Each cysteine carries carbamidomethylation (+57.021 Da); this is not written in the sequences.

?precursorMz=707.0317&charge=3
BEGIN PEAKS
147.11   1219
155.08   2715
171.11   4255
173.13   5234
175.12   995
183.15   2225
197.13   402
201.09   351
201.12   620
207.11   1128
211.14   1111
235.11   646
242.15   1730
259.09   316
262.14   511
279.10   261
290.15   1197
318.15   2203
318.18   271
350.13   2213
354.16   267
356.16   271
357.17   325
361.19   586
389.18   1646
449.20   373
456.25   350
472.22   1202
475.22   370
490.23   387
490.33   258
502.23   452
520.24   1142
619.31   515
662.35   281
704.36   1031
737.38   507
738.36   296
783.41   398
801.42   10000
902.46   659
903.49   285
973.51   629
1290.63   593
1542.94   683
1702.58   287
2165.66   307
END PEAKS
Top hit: AVAYDVPIPGYATPSTNNLR, 0.99
PTMs: none
Molecular formula: C95H147N25O30
Precursor mass error: -0.6 ppm
Cleavages seen: 10 of 19
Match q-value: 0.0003
Species: Sordaria macrospora
Measured neutral mass: 2118.073 Da
Residues whose order the peaks leave open: A1-V2, Y4-D5, P7-I8, P9-Y11, S15-L19
Fragment assignments:
801.42  y(7)
171.11  b(2)
155.08  int(PG)
183.15  int(PI-CO)
350.13  int(AYD)
318.15  int(PGY)
242.15  b(3)
389.18  int(PGYA)
520.24  b(5)
207.11  int(AY-CO)
211.14  int(PI)
704.36  y(6)
175.12  y(1)
902.46  y(8)
235.11  int(AY)
973.51  y(9)
1290.63  y(12)
619.31  b(6)
502.23  b(5)-H2O
197.13  int(VP)
783.41  y(7)-H2O
490.23  int(PGYAT)
449.20  int(VAYD)
475.22  int(YDVP)
357.17  int(ATPS)
279.10  int(YD)

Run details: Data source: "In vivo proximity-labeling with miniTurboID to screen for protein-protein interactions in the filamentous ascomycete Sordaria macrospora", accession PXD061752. The sample comes from Sordaria macrospora. The sample: material: mycelium, biotin affinity-enriched proteins; medium: Biomalt maize medium. Digested with trypsin. The instrument used was Q Exactive HF. Multiply charged fragments may be listed at their singly charged m/z, since the data were charge-deconvoluted.